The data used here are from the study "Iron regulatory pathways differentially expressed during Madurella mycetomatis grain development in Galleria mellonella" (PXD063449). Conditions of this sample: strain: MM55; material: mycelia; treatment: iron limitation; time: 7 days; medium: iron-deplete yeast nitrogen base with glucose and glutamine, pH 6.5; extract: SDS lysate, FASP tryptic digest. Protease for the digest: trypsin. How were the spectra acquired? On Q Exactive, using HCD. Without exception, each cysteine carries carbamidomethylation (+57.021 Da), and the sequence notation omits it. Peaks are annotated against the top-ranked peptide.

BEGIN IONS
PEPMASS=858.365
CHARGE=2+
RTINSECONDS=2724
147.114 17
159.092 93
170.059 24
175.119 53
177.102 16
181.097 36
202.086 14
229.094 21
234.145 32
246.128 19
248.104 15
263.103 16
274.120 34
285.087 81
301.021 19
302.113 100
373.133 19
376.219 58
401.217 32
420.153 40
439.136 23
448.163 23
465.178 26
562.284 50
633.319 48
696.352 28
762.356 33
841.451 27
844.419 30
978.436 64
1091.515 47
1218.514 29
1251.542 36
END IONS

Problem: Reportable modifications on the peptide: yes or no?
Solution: No.

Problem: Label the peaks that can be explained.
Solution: 147.114 (y1 +K), 234.145 (y2 +S), 376.219 (y4 +AA), 562.284 (y6 +GE), 633.319 (y7 +A), 762.356 (y8 +E), 978.436 (y10 +DT), 1091.515 (y11 +L), 1251.542 (y12 +C), 302.113 (b2 +WD), 465.178 (b3 +Y), 274.120 (a2), 159.092 (imm. W)

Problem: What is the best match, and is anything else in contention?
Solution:
1) WDYCLDTEAGEAASK (99%)

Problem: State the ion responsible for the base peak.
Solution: The peak at m/z 302.113 comes from b2, that is, the first 2 residues (WD), charge 1+.

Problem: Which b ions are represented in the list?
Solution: b2 and b3.